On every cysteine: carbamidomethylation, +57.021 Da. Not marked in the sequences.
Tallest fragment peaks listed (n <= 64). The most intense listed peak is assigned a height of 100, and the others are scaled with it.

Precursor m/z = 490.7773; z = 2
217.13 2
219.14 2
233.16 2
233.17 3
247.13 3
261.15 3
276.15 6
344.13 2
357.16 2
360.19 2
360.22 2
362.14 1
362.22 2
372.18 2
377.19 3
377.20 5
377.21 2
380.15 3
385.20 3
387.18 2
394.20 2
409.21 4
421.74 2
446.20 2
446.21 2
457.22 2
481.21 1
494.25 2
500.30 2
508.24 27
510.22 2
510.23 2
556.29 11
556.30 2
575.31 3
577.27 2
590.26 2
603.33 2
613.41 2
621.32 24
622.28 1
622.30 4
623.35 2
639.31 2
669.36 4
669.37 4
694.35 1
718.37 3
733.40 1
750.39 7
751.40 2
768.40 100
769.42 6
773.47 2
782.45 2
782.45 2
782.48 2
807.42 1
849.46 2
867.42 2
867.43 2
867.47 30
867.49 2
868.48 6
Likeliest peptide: IVFLMTEK, confident
Modifications: none
Elemental formula: C46H77N9O12S
Calculated monoisotopic mass: 979.5412 Da
Precursor error: -1.2 ppm
Species: Candidatus Lokiarchaeum
Observed mass: 979.540 Da
Order not fixed by the main ion series: E7-K8
Explained peaks: 768.40 [y6], 867.47 [y7], 508.24 [y4], 621.32 [y5], 750.39 [y6-H2O], 276.15 [y2], 377.20 [y3], 360.22 [b3], 849.46 [y7-H2O], 344.13 [MTE-H2O internal], 362.14 [MTE internal]

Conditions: The sample is from Candidatus Lokiarchaeum ossiferum. Sample conditions: material: formaldehyde-crosslinked cell lysate; treatment: anti-Lokiactin antibody pull-down; extract: immunoprecipitation, on-bead digest. Proteolysis: trypsin. MS used: timsTOF HT.